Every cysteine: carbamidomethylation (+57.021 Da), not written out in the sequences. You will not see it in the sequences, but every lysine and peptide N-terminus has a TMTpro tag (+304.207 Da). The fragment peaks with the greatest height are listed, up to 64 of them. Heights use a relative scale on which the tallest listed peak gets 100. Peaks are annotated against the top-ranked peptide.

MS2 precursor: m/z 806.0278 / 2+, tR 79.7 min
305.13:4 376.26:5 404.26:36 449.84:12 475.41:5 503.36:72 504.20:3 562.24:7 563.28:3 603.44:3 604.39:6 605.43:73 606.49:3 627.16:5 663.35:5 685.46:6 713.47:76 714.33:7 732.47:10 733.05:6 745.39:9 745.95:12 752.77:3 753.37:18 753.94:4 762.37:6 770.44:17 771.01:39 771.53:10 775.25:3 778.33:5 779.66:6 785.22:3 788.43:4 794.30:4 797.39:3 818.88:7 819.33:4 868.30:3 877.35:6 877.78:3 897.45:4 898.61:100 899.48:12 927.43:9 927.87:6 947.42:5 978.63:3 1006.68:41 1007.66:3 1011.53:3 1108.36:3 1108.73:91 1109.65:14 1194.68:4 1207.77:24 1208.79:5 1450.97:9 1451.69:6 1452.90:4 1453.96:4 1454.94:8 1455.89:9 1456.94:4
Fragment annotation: y3 +PGK (605.43) | y6 +PPV (898.61) | y6^2 (449.84) | y8 +PL (1108.73) | y9 +V (1207.77) | y9^2 (604.39) | b1 +V (404.26) | b2 +V (503.36) | b4 +PL (713.47) | b7 +PPV (1006.68) | a1 (376.26) | a2 (475.41) | a4 (685.46) | a7 (978.63) | b2 13C (504.20) | y3 13C (606.49) | b4 13C (714.33) | y6 13C (899.48) | b7 13C (1007.66) | y8 13C (1109.65) | y9 13C (1208.79)
Possible peptides:
  VVPLPPVPGK [firm]
Modifications: only the fixed ones
Molecular formula: C65[13C]14H133N13[15N]4O17
Share of listed intensity explained: 68%
Bonds covered: 4 of 9
Species: Streptomyces formicae

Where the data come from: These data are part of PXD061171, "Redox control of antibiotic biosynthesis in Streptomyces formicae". Sample source (organism): Streptomyces formicae. The sample: material: whole-cell biomass; medium: SFM agar; time: 5 days growth. Protein cleavage by trypsin. Precursors were fragmented using CID; instrument: Orbitrap Eclipse. Low-resolution MS/MS; allow 0.5 m/z on fragment masses.